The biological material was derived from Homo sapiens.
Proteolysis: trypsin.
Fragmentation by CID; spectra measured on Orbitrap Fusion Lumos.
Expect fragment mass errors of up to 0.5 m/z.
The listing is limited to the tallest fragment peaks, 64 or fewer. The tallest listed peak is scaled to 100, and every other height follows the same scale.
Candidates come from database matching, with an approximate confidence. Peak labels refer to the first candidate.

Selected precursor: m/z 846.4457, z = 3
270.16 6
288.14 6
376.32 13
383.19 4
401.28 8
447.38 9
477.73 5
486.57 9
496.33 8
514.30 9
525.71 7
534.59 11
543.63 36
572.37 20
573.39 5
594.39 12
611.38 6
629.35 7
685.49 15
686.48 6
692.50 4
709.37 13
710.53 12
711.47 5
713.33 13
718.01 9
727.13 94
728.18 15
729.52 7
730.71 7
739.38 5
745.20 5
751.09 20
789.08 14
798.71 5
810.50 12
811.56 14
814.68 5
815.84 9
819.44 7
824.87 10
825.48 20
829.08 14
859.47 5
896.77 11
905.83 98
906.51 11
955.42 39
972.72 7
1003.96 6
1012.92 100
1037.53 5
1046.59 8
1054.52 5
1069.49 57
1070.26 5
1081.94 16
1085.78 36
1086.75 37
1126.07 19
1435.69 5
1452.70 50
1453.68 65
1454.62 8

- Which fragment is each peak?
  376.32 y1 +K(+229.16); 447.38 y2 +A; 594.39 y3 +M(+15.99); 709.37 y4 +D; 810.50 y5 +T; 1054.52 y7 +DE; 1452.70 y10 +PWD; 727.13 y10^2; 905.83 y11^2 +K(+229.16); 955.42 y12^2 +V; 1012.92 y13^2 +D; 1069.49 y14^2 +L; 713.33 y14^3; 1126.07 y15^2 +L; 751.09 y15^3; 288.14 b3 +SSI; 401.28 b4 +L; 514.30 b5 +L; 629.35 b6 +D; 1085.78 b8 +VK(+229.16); 543.63 b8^2; 972.72 b15^2; 1081.94 b17^2 +M(+15.99)A; 1435.69 y10-NH3; 718.01 y10-H2O^2; 270.16 b3-H2O; 383.19 b4-H2O; 496.33 b5-H2O; 611.38 b6-H2O

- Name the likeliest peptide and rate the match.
  SSILLDVK(+229.16)PWDDETDM(+15.99)AK(+229.16)
P(correct): 0.99